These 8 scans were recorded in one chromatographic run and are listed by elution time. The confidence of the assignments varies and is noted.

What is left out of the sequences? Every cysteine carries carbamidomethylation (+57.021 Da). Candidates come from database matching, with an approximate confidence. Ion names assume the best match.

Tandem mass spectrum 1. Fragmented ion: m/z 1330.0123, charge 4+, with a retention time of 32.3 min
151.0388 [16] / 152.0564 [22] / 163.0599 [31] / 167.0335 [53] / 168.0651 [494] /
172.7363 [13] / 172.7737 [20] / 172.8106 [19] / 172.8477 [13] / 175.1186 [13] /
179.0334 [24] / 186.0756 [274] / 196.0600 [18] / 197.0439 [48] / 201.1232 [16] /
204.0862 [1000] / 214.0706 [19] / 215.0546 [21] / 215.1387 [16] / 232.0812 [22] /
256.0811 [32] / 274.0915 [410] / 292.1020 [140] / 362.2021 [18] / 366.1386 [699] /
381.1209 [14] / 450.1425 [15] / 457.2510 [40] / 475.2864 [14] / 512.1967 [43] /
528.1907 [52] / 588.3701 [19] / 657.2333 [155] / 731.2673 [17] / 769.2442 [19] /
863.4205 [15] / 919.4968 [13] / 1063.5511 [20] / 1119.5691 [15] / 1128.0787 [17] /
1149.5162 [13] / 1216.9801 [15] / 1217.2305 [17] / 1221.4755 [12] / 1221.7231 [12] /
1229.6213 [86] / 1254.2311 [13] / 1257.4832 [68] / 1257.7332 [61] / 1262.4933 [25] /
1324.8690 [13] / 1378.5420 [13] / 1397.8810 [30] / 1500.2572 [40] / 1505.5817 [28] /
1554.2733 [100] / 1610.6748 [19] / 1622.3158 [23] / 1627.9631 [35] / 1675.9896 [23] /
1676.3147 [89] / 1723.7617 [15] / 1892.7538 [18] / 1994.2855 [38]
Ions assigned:
ion	m/z
y3	362.2021
y4	475.2864
y5	588.3701
y7	863.4205
y9	1063.5511
b3	381.1209
b6	769.2442
ox HexNAc-2H2O	168.0651
ox HexNAc-H2O	186.0756
ox HexNAc	204.0862
ox NeuAc-H2O	274.0915
ox NeuAc	292.1020
ox HexHexNAc	366.1386
ox HexHexNAcFuc	512.1967
ox Hex2HexNAc	528.1907
ox HexHexNAcNeuAc	657.2333
Y1+Fuc 3+	1378.5420
Y4 3+	1505.5817
Y0 2+	1892.7538
Y1 2+	1994.2855
internal-TV	201.1232
First choice: YGCCPMPN[+1532.5499]ATCCSDHLHCCPQDTVCDLIQSK
Certainty: 0.90
Alternatives: none close
Explained intensity: 74%
Bond coverage: 7 of 30
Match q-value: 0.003
Measured neutral mass: 5316.020 Da

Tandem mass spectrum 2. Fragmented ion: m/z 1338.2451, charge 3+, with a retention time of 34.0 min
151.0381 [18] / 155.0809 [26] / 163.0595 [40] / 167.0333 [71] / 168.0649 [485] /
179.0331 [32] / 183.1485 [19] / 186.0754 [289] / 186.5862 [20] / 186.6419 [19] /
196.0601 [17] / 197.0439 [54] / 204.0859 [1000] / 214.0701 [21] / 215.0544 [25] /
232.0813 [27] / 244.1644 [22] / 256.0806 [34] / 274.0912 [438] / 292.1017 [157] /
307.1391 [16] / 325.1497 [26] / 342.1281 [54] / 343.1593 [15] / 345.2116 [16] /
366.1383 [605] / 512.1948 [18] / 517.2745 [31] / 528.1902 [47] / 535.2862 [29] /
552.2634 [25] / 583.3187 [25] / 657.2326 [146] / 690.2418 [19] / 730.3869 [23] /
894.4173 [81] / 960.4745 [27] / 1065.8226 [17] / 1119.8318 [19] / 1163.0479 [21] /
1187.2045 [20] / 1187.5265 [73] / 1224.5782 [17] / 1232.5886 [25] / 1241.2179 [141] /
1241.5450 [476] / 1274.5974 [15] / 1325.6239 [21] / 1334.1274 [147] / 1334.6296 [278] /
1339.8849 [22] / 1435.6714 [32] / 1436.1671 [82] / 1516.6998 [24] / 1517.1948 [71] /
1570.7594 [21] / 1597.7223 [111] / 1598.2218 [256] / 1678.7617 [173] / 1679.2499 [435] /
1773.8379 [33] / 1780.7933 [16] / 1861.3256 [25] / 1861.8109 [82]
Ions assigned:
ion	m/z
y2	244.1644
y3	345.2116
y5	583.3187
y6	730.3869
y8	960.4745
y13	1570.7594
b2	155.0809
b4	343.1593
b9	894.4173
b4-H2O	325.1497
b6-H2O	535.2862
ox HexNAc-2H2O	168.0649
ox HexNAc-H2O	186.0754
ox HexNAc	204.0859
ox NeuAc-H2O	274.0912
ox NeuAc	292.1017
ox HexHexNAc	366.1383
ox Hex2HexNAc	528.1902
ox HexHexNAcNeuAc	657.2326
Y0 2+	1232.5886
Y1 2+	1334.1274
Y2 2+	1435.6714
Y3 2+	1516.6998
Y4 2+	1597.7223
internal-PED	342.1281
internal-PLPED	552.2634
Y1 2+ M+1	1334.6296
Y2 2+ M+1	1436.1671
Y3 2+ M+1	1517.1948
Y4 2+ M+1	1598.2218
First choice: GPSTPLPEDPNWNVTEFHTTPK with an N-glycan of about 1549 Da, composition not settled
Certainty: 0.90
Alternatives: none close
Measured neutral mass: 4011.713 Da

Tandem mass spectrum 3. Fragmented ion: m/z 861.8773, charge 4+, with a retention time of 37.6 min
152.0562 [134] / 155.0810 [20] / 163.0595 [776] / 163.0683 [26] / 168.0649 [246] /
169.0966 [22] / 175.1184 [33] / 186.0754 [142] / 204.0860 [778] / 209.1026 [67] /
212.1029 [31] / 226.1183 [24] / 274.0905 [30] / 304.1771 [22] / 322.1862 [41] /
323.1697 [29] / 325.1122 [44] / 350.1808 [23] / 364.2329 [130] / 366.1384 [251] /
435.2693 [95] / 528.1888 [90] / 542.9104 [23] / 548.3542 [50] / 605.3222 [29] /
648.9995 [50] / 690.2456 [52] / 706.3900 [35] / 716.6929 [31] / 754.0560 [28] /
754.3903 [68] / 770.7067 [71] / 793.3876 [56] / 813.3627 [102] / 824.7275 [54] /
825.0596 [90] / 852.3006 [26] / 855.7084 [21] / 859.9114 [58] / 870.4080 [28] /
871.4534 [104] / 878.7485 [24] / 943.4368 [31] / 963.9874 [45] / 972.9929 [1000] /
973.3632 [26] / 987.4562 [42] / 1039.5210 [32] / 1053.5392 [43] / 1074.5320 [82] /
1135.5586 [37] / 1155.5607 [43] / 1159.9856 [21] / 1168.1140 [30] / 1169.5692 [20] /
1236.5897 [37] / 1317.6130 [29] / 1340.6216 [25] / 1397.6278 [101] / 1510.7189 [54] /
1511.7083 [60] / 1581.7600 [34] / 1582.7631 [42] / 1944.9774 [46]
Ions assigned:
ion	m/z
y1	175.1184
b3	364.2329
b4	435.2693
b5	548.3542
b10	1039.5210
ox HexNAc-2H2O	168.0649
ox HexNAc-H2O	186.0754
ox HexNAc	204.0860
ox HexHexNAc	366.1384
ox Hex2HexNAc	528.1888
Y1 3+	648.9995
Y2 3+	716.6929
Y3 3+	770.7067
Y4 3+	824.7275
Y0 2+	871.4534
Y5 3+	878.7485
Y1 2+	972.9929
Y2 2+	1074.5320
Y3 2+	1155.5607
Y4 2+	1236.5897
Y5 2+	1317.6130
Y1	1944.9774
internal-HA	209.1026
internal-LHA	322.1862
Y4 3+ M+1	825.0596
First choice: LLHALGGDDFLGMLN[+1702.5813]R
Certainty: 0.90
Alternatives: none close
Explained intensity: 61%
Bond coverage: 5 of 15
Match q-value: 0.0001
Measured neutral mass: 3443.480 Da

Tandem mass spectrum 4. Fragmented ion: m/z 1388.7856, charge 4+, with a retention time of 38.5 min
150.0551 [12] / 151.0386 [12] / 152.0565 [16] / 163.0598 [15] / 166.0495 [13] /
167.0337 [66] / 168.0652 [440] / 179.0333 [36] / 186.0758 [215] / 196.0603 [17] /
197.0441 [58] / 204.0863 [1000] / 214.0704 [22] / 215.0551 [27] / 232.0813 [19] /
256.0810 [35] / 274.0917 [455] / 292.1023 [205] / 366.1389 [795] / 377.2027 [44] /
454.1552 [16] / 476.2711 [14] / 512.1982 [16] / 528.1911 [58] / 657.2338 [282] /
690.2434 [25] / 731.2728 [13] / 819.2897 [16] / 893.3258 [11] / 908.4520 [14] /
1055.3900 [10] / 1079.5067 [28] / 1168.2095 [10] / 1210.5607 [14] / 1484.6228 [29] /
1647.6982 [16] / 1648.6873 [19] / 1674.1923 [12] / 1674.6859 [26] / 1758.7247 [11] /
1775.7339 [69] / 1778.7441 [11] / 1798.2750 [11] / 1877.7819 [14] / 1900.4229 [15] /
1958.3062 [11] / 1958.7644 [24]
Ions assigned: nothing assigned
First choice: unidentified
Measured neutral mass: 5551.113 Da

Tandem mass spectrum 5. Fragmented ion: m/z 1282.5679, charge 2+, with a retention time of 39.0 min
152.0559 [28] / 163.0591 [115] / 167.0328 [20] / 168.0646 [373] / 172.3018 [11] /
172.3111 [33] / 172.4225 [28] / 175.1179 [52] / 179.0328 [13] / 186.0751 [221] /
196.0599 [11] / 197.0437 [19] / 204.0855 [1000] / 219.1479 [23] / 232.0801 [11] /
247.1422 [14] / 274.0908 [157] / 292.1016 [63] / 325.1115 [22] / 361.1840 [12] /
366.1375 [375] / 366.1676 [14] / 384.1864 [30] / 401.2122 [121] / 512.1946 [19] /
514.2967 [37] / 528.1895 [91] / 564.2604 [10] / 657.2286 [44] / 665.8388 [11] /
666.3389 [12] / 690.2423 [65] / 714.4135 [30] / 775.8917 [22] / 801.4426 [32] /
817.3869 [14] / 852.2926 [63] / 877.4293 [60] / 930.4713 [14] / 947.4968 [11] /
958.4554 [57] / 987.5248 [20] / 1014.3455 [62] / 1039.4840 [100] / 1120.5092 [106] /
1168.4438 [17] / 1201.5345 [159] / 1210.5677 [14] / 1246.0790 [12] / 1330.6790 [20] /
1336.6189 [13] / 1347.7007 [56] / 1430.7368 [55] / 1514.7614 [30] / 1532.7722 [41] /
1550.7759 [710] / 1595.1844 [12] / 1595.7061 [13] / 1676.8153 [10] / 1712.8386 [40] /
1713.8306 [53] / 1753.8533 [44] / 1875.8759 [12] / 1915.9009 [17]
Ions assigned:
ion	m/z
y1	175.1179
y3	401.2122
y4	514.2967
y6	714.4135
y7	801.4426
y8	987.5248
b2	247.1422
b3	361.1840
b8	947.4968
y3-NH3	384.1864
b7-NH3	817.3869
b8-NH3	930.4713
a2	219.1479
ox HexNAc-2H2O	168.0646
ox HexNAc-H2O	186.0751
ox HexNAc	204.0855
ox HexHexNAc	366.1375
ox Hex2HexNAc	528.1895
Y1 2+	775.8917
Y2 2+	877.4293
Y3 2+	958.4554
Y4 2+	1039.4840
Y5 2+	1120.5092
Y0	1347.7007
Y1	1550.7759
Y2	1753.8533
Y3	1915.9009
First choice: FVNWSSLLPER, glycosylated (about 1216 Da of glycan, composition uncertain)
Certainty: 0.90
Alternatives: none close
Measured neutral mass: 2563.121 Da

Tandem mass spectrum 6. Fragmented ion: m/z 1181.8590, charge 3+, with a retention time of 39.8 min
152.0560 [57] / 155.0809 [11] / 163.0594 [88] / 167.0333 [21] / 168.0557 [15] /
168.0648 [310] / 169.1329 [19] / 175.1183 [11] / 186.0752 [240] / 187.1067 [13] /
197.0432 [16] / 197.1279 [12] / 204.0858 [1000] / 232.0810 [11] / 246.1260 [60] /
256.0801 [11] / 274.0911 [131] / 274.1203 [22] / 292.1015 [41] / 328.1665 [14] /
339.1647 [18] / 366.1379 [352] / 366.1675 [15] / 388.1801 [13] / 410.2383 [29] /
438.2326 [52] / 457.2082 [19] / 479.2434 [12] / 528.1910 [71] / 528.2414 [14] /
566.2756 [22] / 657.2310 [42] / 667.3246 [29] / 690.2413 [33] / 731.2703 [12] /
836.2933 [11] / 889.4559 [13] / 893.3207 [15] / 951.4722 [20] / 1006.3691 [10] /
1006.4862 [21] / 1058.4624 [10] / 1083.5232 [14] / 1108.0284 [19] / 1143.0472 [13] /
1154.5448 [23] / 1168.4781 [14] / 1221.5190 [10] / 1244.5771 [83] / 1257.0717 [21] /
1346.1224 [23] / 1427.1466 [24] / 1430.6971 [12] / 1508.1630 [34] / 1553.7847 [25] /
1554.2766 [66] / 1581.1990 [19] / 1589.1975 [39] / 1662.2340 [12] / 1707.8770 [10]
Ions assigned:
ion	m/z
y5	479.2434
y6	566.2756
y7	667.3246
y10	951.4722
y19 2+	1006.4862
b2	274.1203
b9	1058.4624
b10	1221.5190
a2	246.1260
ox HexNAc-2H2O	168.0648
ox HexNAc-H2O	186.0752
ox HexNAc	204.0858
ox HexHexNAc	366.1379
ox Hex2HexNAc	528.1910
Y0 2+	1143.0472
Y1 2+	1244.5771
Y2 2+	1346.1224
Y3 2+	1427.1466
Y4 2+	1508.1630
Y5 2+	1589.1975
internal-PV-CO	169.1329
internal-PV	197.1279
internal-PVM	328.1665
internal-PVME	457.2082
First choice: CIPVMEAQEYIANVTSSSSAK carrying about 1257 Da of N-glycan of unsettled composition, taking the precursor as the M+1 isotope peak
Certainty: 0.90
Alternatives: none close
Measured neutral mass: 3542.555 Da

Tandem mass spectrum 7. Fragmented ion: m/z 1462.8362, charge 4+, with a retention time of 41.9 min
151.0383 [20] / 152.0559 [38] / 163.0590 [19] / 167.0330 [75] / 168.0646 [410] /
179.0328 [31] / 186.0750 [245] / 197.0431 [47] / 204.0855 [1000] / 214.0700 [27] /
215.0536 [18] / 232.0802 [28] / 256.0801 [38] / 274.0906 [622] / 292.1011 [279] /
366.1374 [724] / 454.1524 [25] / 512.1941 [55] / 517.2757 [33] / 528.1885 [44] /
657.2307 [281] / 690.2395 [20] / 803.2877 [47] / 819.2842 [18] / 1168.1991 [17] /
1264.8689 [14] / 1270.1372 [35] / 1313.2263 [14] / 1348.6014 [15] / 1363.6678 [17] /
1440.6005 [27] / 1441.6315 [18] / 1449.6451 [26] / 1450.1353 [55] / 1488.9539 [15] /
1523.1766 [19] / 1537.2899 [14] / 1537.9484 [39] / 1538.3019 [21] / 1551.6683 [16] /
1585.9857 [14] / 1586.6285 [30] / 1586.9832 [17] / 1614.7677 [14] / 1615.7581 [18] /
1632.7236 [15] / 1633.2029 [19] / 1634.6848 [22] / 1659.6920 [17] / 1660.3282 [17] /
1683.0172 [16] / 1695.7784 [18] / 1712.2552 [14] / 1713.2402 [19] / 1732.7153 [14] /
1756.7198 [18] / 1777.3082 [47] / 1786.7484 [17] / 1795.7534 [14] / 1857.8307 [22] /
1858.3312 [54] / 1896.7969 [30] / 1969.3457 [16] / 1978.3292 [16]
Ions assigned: nothing assigned
First choice: unidentified
Measured neutral mass: 5847.316 Da

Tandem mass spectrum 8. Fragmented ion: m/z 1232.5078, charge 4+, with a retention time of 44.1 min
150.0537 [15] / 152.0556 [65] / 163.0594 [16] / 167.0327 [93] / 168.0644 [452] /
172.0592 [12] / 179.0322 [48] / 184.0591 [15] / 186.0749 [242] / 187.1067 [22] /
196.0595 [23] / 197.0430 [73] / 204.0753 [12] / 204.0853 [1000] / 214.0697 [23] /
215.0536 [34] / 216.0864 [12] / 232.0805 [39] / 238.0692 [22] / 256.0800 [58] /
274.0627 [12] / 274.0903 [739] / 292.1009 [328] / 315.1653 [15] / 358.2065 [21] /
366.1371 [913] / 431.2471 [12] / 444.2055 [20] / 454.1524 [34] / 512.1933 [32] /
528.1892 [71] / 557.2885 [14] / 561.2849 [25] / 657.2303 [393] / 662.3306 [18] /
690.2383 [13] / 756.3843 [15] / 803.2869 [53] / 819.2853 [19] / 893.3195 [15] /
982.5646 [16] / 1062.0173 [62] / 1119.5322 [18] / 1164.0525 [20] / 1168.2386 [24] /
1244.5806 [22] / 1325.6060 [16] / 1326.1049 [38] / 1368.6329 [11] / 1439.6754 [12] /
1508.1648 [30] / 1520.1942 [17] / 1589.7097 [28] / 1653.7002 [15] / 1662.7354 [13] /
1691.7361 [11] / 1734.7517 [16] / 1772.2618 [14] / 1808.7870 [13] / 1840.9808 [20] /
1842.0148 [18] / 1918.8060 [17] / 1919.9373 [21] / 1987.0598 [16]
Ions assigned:
ion	m/z
y3	358.2065
b2	187.1067
b3	315.1653
b4	444.2055
b5	557.2885
b7	756.3843
ox HexNAc-2H2O	168.0644
ox HexNAc-H2O	186.0749
ox HexNAc	204.0853
ox NeuAc-H2O	274.0903
ox NeuAc	292.1009
ox HexHexNAc	366.1371
ox HexHexNAcFuc	512.1933
ox Hex2HexNAc	528.1892
ox HexHexNAcNeuAc	657.2303
Y1 2+	1062.0173
Y3 2+	1244.5806
Y4 2+	1325.6060
Y0	1919.9373
Y4 2+ M+1	1326.1049
First choice: SVQEIQATFFYFTPN[+3007.0580]K
Certainty: 0.90
Alternatives: none close
Explained intensity: 80%
Bond coverage: 6 of 15
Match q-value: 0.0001
Measured neutral mass: 4926.002 Da

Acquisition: Tissue samples come in paired C and N pieces from nine donors (G2–G10), possibly cancer and adjacent normal tissue. Plasma and RB samples were processed in triplicate with additional pretreatment variants (SMSC, RPR). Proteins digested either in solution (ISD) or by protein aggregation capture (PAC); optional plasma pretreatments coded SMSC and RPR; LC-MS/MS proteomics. Digestion of the proteins employed trypsin. Fragmentation by HCD.